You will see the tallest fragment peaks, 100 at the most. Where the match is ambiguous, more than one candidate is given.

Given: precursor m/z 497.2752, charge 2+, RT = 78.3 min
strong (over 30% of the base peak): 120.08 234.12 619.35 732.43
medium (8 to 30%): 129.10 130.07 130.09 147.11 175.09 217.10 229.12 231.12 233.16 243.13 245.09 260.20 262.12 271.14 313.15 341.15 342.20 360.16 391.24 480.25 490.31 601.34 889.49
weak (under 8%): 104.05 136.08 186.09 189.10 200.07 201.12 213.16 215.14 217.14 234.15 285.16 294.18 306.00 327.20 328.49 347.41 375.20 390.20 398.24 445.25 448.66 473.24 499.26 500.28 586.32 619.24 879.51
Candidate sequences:
- NFIEVMLK, probability 99%
Modified residues: none
Precursor error: -0.6 ppm
Backbone bonds with an ion: 6 of 7
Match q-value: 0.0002
Neutral mass: 992.536 Da
Labelled peaks: {"234.12": "a2", "120.08": "Imm-F", "732.43": "y6", "619.35": "y5", "391.24": "y3", "342.20": "internal IEV", "147.11": "y1", "260.20": "y2", "129.10": "y1-H2O", "490.31": "y4", "243.13": "internal IE", "360.16": "internal EVM", "262.12": "b2", "229.12": "internal EV", "601.34": "y5-H2O", "130.09": "y1-NH3", "245.09": "b2-NH3", "231.12": "internal VM", "473.24": "internal IEVM", "104.05": "Imm-M", "215.14": "internal IE-CO", "390.20": "internal FIE", "201.12": "internal EV-CO", "375.20": "b3"}

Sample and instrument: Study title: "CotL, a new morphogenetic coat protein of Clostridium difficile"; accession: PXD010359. Sample origin: Clostridioides difficile 630. The sample: strain: 630; material: spores; extract: total spore proteins, urea 8 M. Peptides were generated by digestion with trypsin. Instrument and fragmentation method: Q Exactive HF, HCD.